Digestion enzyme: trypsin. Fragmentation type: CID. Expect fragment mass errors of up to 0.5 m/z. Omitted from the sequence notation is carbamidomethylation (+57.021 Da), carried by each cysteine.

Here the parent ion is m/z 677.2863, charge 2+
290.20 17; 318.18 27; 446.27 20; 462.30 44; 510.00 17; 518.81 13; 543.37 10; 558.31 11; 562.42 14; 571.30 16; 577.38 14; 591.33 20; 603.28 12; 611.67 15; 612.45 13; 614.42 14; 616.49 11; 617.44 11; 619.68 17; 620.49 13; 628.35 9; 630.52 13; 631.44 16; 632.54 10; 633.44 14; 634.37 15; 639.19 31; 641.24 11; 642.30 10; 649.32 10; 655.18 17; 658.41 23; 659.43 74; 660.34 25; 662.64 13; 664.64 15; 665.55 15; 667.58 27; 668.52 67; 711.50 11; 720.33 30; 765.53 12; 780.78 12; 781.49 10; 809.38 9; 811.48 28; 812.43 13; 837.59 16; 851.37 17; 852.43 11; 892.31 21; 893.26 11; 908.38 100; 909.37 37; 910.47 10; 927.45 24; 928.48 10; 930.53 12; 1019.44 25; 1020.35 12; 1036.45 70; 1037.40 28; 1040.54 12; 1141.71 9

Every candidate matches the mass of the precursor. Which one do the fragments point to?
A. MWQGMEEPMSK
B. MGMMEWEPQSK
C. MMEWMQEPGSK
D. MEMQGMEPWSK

The answer is A. Matching b and y ions: 12 for A, 1 for B, 2 for C and 3 for D.

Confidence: 99%
Identified fragments: 462.30 [y4]; 591.33 [y5]; 720.33 [y6]; 851.37 [y7]; 908.38 [y8]; 1036.45 [y9]; 518.81 [y9²⁺]; 318.18 [b2]; 446.27 [b3]; 634.37 [b5]; 892.31 [b7]; 1019.44 [y9-NH3]; 290.20 [a2]; 668.52 [precursor-H2O²⁺]; 852.43 [y7+i]; 893.26 [b7+i]; 909.37 [y8+i]; 1020.35 [y9-NH3+i]; 1037.40 [y9+i]